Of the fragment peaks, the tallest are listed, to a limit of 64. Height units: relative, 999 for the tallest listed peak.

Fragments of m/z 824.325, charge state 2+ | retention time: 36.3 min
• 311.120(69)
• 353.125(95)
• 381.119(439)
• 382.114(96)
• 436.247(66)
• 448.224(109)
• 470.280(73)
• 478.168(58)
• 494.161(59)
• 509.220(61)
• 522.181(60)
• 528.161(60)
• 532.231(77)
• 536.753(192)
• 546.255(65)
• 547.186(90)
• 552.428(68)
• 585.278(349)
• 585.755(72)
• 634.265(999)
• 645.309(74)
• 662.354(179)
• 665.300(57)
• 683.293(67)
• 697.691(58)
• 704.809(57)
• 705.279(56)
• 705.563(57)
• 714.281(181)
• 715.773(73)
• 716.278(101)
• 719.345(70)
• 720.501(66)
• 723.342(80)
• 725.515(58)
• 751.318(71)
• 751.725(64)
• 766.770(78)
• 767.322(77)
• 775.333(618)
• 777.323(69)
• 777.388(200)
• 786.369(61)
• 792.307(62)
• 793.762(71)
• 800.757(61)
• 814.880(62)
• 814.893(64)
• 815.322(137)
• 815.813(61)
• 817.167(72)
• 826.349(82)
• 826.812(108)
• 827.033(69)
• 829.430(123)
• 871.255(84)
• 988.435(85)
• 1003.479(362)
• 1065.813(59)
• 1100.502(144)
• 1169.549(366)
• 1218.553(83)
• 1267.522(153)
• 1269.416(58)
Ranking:
1) YGC(cam)PS(ph)PEDTLIC(cam)R, probability 99%
Modifications: carbamidomethylation on C3, phosphorylation on S5 and carbamidomethylation on C12 | Formula: C65H103N18O26PS2 | Matched intensity: 60% | Bond coverage: 7 of 12 | Order taken from the database: Y1-G2, P6-E7, T9-L10, I11-R13
Peak assignments:
• 311.120(69) unassigned
• 353.125(95) a3+
• 381.119(439) b3+
• 382.114(96) unassigned
• 436.247(66) unassigned
• 448.224(109) y3+
• 470.280(73) unassigned
• 478.168(58) b4+
• 494.161(59) unassigned
• 509.220(61) unassigned
• 522.181(60) unassigned
• 528.161(60) unassigned
• 532.231(77) unassigned
• 536.753(192) y9-H3PO4++
• 546.255(65) unassigned
• 547.186(90) b5-H3PO4+
• 552.428(68) unassigned
• 585.278(349) y10-H3PO4++
• 585.755(72) unassigned
• 634.265(999) y10++
• 645.309(74) unassigned
• 662.354(179) y5+
• 665.300(57) y11-H3PO4++
• 683.293(67) unassigned
• 697.691(58) unassigned
• 704.809(57) unassigned
• 705.279(56) y11-H2O++
• 705.563(57) unassigned
• 714.281(181) y11++
• 715.773(73) unassigned
• 716.278(101) unassigned
• 719.345(70) unassigned
• 720.501(66) unassigned
• 723.342(80) unassigned
• 725.515(58) unassigned
• 751.318(71) unassigned
• 751.725(64) unassigned
• 766.770(78) unassigned
• 767.322(77) unassigned
• 775.333(618) parent-H3PO4++
• 777.323(69) unassigned
• 777.388(200) y6+
• 786.369(61) unassigned
• 792.307(62) unassigned
• 793.762(71) unassigned
• 800.757(61) unassigned
• 814.880(62) unassigned
• 814.893(64) unassigned
• 815.322(137) parent-H2O++
• 815.813(61) parent-NH3++
• 817.167(72) unassigned
• 826.349(82) unassigned
• 826.812(108) unassigned
• 827.033(69) unassigned
• 829.430(123) unassigned
• 871.255(84) b7+
• 988.435(85) unassigned
• 1003.479(362) y8+
• 1065.813(59) unassigned
• 1100.502(144) unassigned
• 1169.549(366) y10-H3PO4+
• 1218.553(83) unassigned
• 1267.522(153) y10+
• 1269.416(58) unassigned

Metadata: Recorded for this sample: organism: Macaca fascicularis; material: sperm. Proteins were digested with trypsin. The data come from timsTOF Pro.